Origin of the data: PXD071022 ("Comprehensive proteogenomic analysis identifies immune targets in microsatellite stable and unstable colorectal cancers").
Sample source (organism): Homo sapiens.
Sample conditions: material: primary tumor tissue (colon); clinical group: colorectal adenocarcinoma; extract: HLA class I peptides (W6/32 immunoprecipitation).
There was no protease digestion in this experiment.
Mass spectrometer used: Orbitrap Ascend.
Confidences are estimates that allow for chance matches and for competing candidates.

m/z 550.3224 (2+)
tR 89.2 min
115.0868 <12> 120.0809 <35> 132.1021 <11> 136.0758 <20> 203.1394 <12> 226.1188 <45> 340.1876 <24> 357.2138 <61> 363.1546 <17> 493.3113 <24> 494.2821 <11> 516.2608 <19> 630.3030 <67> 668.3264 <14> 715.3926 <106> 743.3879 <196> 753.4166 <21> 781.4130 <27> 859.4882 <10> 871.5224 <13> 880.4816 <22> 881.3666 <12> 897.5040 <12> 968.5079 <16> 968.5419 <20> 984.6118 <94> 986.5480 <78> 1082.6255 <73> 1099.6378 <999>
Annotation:
- 132.1021: y1
- 203.1394: y2
- 984.6118: y8
- 897.5040: b7
- 968.5419: b8
- 668.3264: b5-17
- 781.4130: b6-17
- 880.4816: b7-17
- 1099.6378: prec
Peptide: DRARWIVAL
Estimated probability: 0.90
Chemical formula: C50H82N16O12 | Calculated monoisotopic mass: 1098.6298 Da | Precursor error: +0.4 ppm | Intensity explained: 58% | Cleavages seen: 3 of 8 | Source protein: Rho guanine nucleotide exchange factor 16 (ARHGEF16, Q5VV41) | Observed mass: 1098.630 Da | Residues whose order the peaks leave open: R2-V7